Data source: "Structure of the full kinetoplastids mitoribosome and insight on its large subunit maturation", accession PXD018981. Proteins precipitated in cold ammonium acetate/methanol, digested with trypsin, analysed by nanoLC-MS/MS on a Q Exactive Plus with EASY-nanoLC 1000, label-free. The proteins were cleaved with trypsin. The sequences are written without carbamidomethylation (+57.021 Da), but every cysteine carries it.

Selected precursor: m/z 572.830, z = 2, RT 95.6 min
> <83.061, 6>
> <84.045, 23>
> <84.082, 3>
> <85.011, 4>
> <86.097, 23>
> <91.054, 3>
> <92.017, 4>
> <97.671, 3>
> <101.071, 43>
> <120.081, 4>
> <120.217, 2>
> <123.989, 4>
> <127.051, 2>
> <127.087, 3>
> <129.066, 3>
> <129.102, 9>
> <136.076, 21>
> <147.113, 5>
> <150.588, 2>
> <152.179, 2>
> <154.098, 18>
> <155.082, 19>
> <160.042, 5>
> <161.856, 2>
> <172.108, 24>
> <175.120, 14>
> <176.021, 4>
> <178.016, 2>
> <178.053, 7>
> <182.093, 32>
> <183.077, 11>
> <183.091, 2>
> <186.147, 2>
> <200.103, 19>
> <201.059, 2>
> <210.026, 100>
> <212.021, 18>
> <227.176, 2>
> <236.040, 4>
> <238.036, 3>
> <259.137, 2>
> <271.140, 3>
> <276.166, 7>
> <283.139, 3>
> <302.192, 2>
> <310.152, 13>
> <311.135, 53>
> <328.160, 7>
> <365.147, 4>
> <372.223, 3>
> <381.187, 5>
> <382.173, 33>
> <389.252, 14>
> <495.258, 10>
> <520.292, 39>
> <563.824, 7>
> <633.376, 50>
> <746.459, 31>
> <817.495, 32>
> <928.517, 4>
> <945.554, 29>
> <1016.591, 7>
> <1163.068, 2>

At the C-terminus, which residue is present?
R = arginine.

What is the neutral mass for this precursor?
That works out to 1143.645 Da: (m/z − 1.00728) × 2.

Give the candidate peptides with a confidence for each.
QAQALIMLTR (0.99)

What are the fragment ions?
{"y1": 175.12, "y2": 276.17, "y3": 389.25, "y4": 520.29, "y5": 633.38, "y6": 746.46, "y7": 817.50, "y8": 945.55, "y9": 1016.59, "b2": 200.10, "b3": 328.16, "y2-NH3": 259.14, "y3-NH3": 372.22, "b2-H2O": 182.09, "b2-NH3": 183.08, "b3-H2O": 310.15, "b3-NH3": 311.14, "b4-H2O": 381.19, "b4-NH3": 382.17, "b5-NH3": 495.26, "a1": 101.07, "a2": 172.11, "prec-H2O²⁺": 563.82, "LI internal": 227.18, "AQA internal": 271.14, "imm. Q-NH3": 84.05, "imm. L/I": 86.10}